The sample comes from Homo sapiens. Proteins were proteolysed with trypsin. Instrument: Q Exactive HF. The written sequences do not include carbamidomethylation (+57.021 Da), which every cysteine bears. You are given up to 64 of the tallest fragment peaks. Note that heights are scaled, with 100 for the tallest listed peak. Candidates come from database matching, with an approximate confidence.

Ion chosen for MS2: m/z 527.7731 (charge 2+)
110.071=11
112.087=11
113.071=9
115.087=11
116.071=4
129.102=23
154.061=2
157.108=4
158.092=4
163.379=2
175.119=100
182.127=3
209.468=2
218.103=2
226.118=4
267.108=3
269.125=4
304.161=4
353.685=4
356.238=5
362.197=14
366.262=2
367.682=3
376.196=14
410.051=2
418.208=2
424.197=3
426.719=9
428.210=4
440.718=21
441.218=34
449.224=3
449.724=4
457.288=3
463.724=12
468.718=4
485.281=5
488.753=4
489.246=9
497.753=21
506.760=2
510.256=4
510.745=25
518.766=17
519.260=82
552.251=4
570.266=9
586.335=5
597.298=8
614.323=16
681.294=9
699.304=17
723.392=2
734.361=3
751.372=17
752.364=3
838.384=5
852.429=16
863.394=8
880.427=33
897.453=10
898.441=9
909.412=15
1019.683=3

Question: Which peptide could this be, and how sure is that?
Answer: KAREEHER
Probability correct: 0.99
Not ruled out: none

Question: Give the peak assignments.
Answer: y1 at 175.119, y2 at 304.161, y3 at 441.218, y4 at 570.266, y5 at 699.304, y6(2+) at 428.210, y7(2+) at 463.724, b3 at 356.238, b4 at 485.281, b5 at 614.323, b6 at 751.372, b6(2+) at 376.196, b7 at 880.427, b7(2+) at 440.718, y1-H2O at 157.108, y1-NH3 at 158.092, y3-NH3 at 424.197, y4-H2O at 552.251, y5-H2O at 681.294, y6-NH3 at 838.384, y7-NH3 at 909.412, b2-H2O at 182.127, b5-NH3 at 597.298, b6-NH3 at 734.361, b6-NH3(2+) at 367.682, b7-NH3 at 863.394, a4 at 457.288, a6 at 723.392, a7 at 852.429, p-H2O(2+) at 518.766, p-NH3(2+) at 519.260, EH internal at 267.108, immonium H at 110.071, immonium R-NH3 at 112.087

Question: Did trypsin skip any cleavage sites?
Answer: Yes: after K1 and R3 (2 in all).

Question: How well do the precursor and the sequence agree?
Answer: m/z calculated: 527.7731. Resulting error: +0.1 ppm.